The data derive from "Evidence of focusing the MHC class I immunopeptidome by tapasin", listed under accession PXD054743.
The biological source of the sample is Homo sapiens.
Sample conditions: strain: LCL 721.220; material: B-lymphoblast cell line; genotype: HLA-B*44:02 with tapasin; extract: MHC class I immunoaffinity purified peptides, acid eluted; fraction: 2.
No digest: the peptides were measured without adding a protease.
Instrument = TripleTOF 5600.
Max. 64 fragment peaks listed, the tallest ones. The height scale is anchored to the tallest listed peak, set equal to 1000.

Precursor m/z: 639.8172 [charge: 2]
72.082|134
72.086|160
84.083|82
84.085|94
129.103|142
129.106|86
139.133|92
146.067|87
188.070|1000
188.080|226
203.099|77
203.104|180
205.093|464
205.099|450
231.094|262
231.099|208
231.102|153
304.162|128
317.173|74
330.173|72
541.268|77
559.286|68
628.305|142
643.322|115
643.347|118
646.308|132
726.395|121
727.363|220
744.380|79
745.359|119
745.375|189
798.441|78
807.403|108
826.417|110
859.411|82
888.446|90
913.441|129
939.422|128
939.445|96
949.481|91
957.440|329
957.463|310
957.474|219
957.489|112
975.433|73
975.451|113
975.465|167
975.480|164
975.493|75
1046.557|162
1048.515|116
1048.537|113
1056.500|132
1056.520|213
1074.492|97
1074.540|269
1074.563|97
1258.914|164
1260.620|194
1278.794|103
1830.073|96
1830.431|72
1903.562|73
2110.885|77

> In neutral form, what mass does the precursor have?
1277.620 Da, found by subtracting 1.00728 from the m/z and multiplying the difference by 2.

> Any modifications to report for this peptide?
Negative.

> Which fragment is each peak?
{"immonium V": 72.082, "a2": 203.104, "y1": 205.099, "b2": 231.099, "y2": 304.162, "b3": 330.173, "b6": 643.347, "b7-H2O": 726.395, "b7-NH3": 727.363, "b7": 744.380, "b9": 888.446, "y9": 949.481, "b10-H2O": 957.463, "b10": 975.480, "a11": 1046.557, "y10": 1048.537, "b11-H2O": 1056.520, "b11": 1074.540}

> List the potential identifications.
1) TEVKGQTSGSVW (prob. 0.99)

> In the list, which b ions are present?
b2, b3, b6, b7, b9, b10 and b11.

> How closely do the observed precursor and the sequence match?
The theoretical m/z is 639.8199, which gives an error of -4.2 ppm.

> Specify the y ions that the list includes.
y1, y2, y9 and y10.